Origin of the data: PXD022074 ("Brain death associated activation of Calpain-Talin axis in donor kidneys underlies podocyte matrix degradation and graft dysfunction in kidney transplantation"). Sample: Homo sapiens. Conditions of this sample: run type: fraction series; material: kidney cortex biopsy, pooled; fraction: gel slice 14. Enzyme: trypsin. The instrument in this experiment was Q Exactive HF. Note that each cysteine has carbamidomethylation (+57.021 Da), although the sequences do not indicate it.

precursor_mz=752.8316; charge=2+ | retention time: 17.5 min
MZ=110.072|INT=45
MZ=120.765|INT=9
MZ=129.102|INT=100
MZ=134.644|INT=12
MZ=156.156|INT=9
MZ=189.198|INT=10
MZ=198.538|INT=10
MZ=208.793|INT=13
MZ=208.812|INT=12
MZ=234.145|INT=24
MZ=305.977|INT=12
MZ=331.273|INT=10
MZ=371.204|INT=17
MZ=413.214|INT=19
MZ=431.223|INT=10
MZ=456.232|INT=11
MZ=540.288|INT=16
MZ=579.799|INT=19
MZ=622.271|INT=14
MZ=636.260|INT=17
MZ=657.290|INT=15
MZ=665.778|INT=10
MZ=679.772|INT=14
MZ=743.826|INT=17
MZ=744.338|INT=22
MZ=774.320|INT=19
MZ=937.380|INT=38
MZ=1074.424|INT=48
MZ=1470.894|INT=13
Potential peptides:
1. SSKQHYNCEHSK - 99%
Formula: C61H93N21O22S
Calculated monoisotopic mass: 1503.6525 Da
Precursor error: -2.5 ppm
Matched intensity: 66%
Taxon: Homo sapiens
Residues whose order the peaks leave open: S1-Q4, N7-E9
Labelled peaks: 110.07 -> immonium H, 129.10 -> y1-H2O, 234.15 -> y2, 371.20 -> y3, 413.21 -> b4-H2O, 431.22 -> b4, 636.26 -> b10^2, 657.29 -> y10-NH3^2, 679.77 -> b11^2, 743.83 -> precursor-H2O^2, 774.32 -> y6, 937.38 -> y7, 1074.42 -> y8